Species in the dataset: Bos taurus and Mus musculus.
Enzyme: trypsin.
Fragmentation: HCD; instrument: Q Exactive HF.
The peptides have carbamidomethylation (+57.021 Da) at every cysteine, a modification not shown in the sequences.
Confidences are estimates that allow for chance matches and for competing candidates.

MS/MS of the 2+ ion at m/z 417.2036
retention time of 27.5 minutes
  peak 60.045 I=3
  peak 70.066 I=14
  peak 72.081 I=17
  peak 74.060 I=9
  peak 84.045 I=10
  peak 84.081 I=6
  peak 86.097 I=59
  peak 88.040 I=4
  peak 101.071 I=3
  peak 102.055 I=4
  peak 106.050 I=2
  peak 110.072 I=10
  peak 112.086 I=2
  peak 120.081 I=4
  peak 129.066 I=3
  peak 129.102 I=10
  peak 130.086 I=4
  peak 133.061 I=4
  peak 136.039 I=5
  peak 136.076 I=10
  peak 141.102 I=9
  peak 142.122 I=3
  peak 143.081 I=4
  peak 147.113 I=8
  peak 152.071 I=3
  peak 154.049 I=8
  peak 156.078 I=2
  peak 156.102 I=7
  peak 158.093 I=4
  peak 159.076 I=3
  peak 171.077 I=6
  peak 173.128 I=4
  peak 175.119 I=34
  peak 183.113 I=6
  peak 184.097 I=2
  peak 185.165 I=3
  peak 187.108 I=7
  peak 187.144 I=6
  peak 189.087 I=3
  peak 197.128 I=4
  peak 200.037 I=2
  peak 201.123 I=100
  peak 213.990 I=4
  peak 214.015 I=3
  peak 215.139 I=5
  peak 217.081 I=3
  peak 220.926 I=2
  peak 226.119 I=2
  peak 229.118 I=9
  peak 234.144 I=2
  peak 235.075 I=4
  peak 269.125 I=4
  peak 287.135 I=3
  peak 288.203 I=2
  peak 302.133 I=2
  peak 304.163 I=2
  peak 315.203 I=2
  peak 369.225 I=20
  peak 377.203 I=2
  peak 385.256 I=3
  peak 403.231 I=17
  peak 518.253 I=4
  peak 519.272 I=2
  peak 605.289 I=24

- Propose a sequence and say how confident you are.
    DISDVER	98%

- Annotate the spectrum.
  y1 +R 175.119, y2 +E 304.163, y3 +V 403.231, y4 +D 518.253, y5 +S 605.289, b2 +DI 229.118, y1-NH3 158.093, y2-NH3 287.135, a1 88.040, a2 201.123, int(SDV) 302.133, Imm-S 60.045, Imm-V 72.081, Imm-E-H2O 84.045, Imm-L/I 86.097, Imm-E 102.055, Imm-R-NH3 112.086

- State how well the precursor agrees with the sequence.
  Compared with the calculated m/z (417.2036), the error amounts to 0.0 ppm.

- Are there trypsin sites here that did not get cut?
  No, none.

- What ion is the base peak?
  m/z 201.123 = a2; the first 2 residues (DI), charge 1+, minus CO.

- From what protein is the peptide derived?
  Inorganic pyrophosphatase (Ppa1, Q9D819, Mus musculus), residues 171 to 177.